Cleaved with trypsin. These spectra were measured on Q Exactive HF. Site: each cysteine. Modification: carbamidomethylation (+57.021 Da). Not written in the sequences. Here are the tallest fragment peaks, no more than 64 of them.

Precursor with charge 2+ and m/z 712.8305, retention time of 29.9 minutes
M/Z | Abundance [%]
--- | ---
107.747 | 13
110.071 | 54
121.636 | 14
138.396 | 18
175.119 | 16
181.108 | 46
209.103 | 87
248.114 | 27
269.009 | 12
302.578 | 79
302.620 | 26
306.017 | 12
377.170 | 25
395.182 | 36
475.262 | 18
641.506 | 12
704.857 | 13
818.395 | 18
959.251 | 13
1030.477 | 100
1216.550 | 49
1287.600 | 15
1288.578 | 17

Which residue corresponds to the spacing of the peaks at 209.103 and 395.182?
A residue mass of 186.079, that of tryptophan (W), matches the observed gap of 186.079.

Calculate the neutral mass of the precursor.
Applying (m/z − 1.00728) × 2 yields 1423.646 Da.

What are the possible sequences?
HAWPDVEDAQTR - 99%

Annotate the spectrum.
- 110.07: immonium H
- 175.12: y1
- 181.11: a2
- 209.10: b2
- 377.17: b3-H2O
- 395.18: b3
- 475.26: y4
- 818.40: y7
- 1030.48: y9
- 1216.55: y10
- 1287.60: y11

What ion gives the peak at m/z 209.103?
Identity of m/z 209.103: b2 - the first 2 residues (HA), charge 1+.